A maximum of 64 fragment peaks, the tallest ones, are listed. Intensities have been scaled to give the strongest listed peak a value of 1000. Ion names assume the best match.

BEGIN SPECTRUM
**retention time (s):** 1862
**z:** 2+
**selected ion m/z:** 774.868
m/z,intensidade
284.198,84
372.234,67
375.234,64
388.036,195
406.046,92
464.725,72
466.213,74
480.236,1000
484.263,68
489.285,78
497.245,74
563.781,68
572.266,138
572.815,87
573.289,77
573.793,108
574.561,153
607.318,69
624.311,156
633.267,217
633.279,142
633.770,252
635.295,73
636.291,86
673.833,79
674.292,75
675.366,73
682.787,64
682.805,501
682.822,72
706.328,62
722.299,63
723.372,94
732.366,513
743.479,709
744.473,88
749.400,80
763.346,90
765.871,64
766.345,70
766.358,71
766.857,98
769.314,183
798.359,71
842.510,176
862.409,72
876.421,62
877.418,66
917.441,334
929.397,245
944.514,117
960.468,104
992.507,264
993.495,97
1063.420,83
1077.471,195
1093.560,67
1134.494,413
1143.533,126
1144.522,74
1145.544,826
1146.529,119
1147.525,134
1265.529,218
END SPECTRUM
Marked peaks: 375.234 -> y3 +LSR | 489.285 -> y4 +N | 732.366 -> y7 +GGE | 917.441 -> y9 +GQ | 1077.471 -> y10 +C(cam) | 1134.494 -> y11 +G | 1265.529 -> y12 +M | 633.267 -> y12^2 | 682.805 -> y13^2 +V | 284.198 -> b3 +IAV | 674.292 -> y13-NH3^2 | 765.871 -> prec-H2O^2 | 766.358 -> prec-NH3^2 | 633.770 -> y12^2 isotope | 766.857 -> prec-NH3^2 isotope
Sequences that fit:
1) IAVMGC(cam)GQGGENLSR - confident, 99%
Modified residues: carbamidomethylation on C6 | Chemical formula: C61H105N21O22S2 | Calculated mass: 1547.7184 Da | Share of listed intensity explained: 31% | Order taken from the database: I1-A2, G7-Q8, G9-E11, L13-R15

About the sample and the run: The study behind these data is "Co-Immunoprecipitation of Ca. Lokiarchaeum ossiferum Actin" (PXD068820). Origin (species): Candidatus Lokiarchaeum ossiferum. Mild formaldehyde crosslinking, detergent lysis, anti-Lokiactin or IgG magnetic-bead IP; on-bead LysC/trypsin digestion, C18 StageTips; nanoLC (Aurora C18, 60 min gradient) on timsTOF HT in DDA-PASEF mode; FragPipe label-free quantification. Sample details: material: formaldehyde-crosslinked cell lysate; treatment: IgG beads (control); extract: immunoprecipitation, on-bead digest. Proteins were proteolysed with trypsin. The spectra were recorded on timsTOF HT.